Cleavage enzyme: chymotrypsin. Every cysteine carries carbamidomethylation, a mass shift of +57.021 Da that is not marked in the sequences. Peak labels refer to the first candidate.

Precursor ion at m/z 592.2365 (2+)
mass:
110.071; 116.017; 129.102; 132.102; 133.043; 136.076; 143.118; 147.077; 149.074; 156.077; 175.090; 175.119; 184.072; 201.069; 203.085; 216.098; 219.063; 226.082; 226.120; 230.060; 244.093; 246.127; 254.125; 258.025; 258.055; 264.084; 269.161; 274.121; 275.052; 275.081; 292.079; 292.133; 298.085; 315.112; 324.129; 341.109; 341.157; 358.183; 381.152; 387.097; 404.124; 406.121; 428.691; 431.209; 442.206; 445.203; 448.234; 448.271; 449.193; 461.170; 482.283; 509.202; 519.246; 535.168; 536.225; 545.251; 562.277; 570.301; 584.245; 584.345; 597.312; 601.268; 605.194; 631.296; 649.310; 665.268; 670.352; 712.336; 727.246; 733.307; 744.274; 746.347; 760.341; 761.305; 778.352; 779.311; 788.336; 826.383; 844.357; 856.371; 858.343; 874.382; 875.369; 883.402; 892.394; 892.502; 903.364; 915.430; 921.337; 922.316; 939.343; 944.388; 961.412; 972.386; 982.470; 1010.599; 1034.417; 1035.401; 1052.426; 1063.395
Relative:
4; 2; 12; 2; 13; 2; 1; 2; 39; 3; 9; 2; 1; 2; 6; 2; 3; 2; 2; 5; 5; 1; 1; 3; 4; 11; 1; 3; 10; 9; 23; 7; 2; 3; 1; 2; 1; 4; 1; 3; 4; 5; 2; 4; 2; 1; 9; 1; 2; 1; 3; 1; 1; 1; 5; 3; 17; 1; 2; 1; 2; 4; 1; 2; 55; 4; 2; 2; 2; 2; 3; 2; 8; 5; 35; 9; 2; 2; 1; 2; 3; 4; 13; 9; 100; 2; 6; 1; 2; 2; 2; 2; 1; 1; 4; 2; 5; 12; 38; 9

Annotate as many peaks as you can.
132.102 -> y1 | 133.043 -> imm(C(cam)) | 216.098 -> NE-CO internal | 226.082 -> NE-H2O internal | 244.093 -> NE internal | 264.084 -> a2 | 274.121 -> y2-H2O | 275.081 -> CN internal | 292.079 -> b2 | 292.133 -> y2 | 358.183 -> SNR internal | 404.124 -> CNE internal | 406.121 -> b3 | 431.209 -> y3-NH3 | 448.234 -> y3 | 535.168 -> b4 | 545.251 -> y4-NH3 | 562.277 -> y4 | 631.296 -> y5-H2O | 649.310 -> y5 | 760.341 -> y6-H2O | 778.352 -> y6 | 874.382 -> y7-H2O | 875.369 -> y7-NH3 | 892.394 -> y7 | 1034.417 -> y8-H2O | 1035.401 -> y8-NH3 | 1052.426 -> y8

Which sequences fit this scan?
1. MCNESNRCL	99%

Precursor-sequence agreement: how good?
A theoretical m/z of 592.2363 puts the error at +0.4 ppm.